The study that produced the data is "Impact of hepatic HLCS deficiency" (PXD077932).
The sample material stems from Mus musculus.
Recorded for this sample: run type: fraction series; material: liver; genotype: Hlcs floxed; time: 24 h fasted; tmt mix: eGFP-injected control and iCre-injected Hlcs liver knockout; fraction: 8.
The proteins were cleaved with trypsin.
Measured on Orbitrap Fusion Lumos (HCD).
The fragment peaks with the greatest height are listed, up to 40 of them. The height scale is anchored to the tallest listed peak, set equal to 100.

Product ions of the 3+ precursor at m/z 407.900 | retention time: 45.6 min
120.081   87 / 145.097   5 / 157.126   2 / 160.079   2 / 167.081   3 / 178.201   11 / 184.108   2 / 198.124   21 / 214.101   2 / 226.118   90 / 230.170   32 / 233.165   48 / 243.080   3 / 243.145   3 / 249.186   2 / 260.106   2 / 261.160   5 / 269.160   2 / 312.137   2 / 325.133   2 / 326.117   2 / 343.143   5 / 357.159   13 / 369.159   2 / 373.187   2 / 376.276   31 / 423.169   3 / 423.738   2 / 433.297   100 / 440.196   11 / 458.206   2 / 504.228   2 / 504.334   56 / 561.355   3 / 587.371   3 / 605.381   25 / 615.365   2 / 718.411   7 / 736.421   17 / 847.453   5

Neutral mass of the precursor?
That works out to 1220.678 Da: (m/z − 1.00728) × 3.

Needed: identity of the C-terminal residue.
K, that is, lysine.

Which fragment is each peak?
immonium F at 120.081, internal-PQ-CO at 198.124, internal-PQ at 226.118, tag ion at 230.170, a2+ at 233.165, internal-QM at 260.106, b2+ at 261.160, internal-PQM at 357.159, y1+ at 376.276, y6-H2O++ at 423.738, y2+ at 433.297, internal-PQMT at 458.206, y3+ at 504.334, y4-H2O+ at 587.371, y4+ at 605.381, y5-H2O+ at 718.411, y5+ at 736.421, y6-NH3+ at 847.453

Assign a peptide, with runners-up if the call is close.
1. FIPQMTAGK[+229.1629] (very high)

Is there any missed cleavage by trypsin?
No, none.

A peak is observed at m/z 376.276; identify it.
Identity of m/z 376.276: y1+ - the last residue (K), charge 1+.

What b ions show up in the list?
b2.

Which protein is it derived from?
Long-chain specific acyl-CoA dehydrogenase, mitochondrial (Acadl, P51174), residues 157 to 165.